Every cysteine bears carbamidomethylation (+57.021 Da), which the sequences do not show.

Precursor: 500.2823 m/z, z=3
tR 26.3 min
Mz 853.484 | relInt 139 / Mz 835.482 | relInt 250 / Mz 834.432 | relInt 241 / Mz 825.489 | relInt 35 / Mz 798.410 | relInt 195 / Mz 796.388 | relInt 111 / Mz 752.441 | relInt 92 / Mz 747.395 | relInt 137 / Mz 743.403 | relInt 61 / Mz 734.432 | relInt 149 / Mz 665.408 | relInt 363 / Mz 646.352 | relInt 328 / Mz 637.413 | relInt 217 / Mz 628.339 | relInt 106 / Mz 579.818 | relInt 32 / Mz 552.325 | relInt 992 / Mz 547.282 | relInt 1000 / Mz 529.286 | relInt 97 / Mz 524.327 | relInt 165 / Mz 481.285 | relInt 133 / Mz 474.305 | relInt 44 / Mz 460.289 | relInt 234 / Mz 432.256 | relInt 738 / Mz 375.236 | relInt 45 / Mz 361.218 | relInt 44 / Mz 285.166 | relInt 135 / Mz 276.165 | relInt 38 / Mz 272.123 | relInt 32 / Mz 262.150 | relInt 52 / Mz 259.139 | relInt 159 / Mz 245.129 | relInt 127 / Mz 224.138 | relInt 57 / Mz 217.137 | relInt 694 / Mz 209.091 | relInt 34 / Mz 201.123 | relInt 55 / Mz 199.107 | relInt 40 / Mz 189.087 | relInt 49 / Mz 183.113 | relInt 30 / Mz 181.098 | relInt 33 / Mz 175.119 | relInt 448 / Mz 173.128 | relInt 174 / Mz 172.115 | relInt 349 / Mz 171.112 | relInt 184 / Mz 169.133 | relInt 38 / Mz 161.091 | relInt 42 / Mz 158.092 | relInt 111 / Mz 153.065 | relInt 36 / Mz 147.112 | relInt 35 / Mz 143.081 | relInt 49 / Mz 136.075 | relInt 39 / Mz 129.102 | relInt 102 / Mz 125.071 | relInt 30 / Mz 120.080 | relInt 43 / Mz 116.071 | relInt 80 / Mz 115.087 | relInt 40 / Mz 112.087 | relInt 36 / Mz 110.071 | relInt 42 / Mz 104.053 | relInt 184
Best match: AGRPVAISTVDGVTR - 99%
Mods: none
Molecular formula: C63H111N21O21
Calculated monoisotopic mass: 1497.8263 Da
Precursor error: -0.8 ppm
Bond coverage: 11 of 14
Precursor neutral mass: 1497.825 Da
Peak identities: 112.087 = immonium R-NH3, 158.092 = y1-NH3, 161.091 = internal-ST-CO, 171.112 = internal-VA, 173.128 = internal-IS-CO, 175.119 = y1, 183.113 = internal-IS-H2O, 189.087 = internal-ST, 201.123 = internal-IS, 259.139 = y2-NH3, 272.123 = internal-VDG, 276.165 = y2, 285.166 = b3, 375.236 = y3, 432.256 = y4, 481.285 = b5, 524.327 = a6, 547.282 = y5, 552.325 = b6, 628.339 = y6-H2O, 637.413 = a7, 646.352 = y6, 665.408 = b7, 734.432 = b8-H2O, 747.395 = y7, 752.441 = b8, 825.489 = a9, 834.432 = y8, 835.482 = b9-H2O, 853.484 = b9

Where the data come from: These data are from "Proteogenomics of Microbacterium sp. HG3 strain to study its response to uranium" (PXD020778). The sample under study is from Microbacterium sp. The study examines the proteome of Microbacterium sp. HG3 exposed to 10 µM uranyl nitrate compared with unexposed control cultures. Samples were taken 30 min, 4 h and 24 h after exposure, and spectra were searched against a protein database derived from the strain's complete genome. Sample conditions: strain: HG3. The peptides come from proteins digested with trypsin. Instrument: Q Exactive HF.